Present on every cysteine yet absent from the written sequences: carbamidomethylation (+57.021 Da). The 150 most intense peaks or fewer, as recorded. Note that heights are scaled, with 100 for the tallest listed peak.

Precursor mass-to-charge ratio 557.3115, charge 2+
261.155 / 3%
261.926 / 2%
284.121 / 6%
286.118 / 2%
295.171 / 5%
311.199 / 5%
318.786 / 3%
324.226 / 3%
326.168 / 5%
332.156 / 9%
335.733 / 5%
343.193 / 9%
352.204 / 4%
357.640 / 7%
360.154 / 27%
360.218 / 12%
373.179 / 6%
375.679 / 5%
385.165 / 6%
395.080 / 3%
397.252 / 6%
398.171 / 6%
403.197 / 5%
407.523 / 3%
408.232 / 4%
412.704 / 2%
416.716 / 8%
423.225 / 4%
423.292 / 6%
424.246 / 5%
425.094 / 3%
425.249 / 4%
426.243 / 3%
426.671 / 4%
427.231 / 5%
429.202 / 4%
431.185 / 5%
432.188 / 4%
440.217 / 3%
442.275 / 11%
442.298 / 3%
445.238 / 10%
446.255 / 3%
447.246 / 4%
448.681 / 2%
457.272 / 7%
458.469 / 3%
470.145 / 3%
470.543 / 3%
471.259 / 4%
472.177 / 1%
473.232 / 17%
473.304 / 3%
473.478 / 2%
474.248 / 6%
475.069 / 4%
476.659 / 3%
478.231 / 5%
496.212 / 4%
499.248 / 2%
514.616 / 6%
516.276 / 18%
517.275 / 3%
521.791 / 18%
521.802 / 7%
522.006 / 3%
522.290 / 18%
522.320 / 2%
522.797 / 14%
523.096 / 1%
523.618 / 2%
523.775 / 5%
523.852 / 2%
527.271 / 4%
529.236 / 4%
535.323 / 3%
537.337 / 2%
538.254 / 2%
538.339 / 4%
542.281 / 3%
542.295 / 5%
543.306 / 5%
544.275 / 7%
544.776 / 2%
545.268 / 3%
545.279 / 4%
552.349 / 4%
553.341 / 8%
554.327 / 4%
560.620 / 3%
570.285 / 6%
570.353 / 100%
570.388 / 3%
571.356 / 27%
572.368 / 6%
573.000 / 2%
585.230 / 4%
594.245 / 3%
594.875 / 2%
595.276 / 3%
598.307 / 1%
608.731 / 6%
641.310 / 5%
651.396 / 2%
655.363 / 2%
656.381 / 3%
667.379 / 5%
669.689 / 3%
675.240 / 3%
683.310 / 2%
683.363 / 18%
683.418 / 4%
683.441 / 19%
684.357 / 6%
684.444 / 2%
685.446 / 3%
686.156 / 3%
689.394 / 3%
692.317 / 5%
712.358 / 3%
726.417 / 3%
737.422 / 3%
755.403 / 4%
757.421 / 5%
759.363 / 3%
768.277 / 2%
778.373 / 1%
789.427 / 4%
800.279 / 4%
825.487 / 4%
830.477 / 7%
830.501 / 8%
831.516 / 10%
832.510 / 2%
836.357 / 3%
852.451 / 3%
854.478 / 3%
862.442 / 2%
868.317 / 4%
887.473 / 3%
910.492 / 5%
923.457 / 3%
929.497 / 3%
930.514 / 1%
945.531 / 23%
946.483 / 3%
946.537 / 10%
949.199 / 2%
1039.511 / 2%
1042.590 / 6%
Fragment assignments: 261.16 = y2, 360.22 = y3, 473.30 = y4, 570.35 = y5, 683.44 = y6, 830.50 = y7, 945.53 = y8, 1042.59 = y9, 521.80 = y9^2, 284.12 = b3, 431.19 = b4, 544.28 = b5, 343.19 = y3-NH3, 553.34 = y5-NH3, 403.20 = a4, 516.28 = a5, 324.23 = int LPL, 360.15 = int PDF, 423.29 = int LPLV, 473.23 = int PDFL, 570.29 = int PDFLP, 517.28 = a5 M+1, 545.28 = b5 M+1, 571.36 = y5 M+1, 684.44 = y6 M+1, 946.54 = y8 M+1
Rank 1: APDFLPLVNK, 99%
Modifications: none; Formula: C53H84N12O14; Explained intensity: 40%; Observed mass: 1112.608 Da

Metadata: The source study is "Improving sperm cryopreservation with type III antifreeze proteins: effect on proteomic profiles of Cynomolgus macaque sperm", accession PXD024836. Digested with trypsin. Run on timsTOF Pro.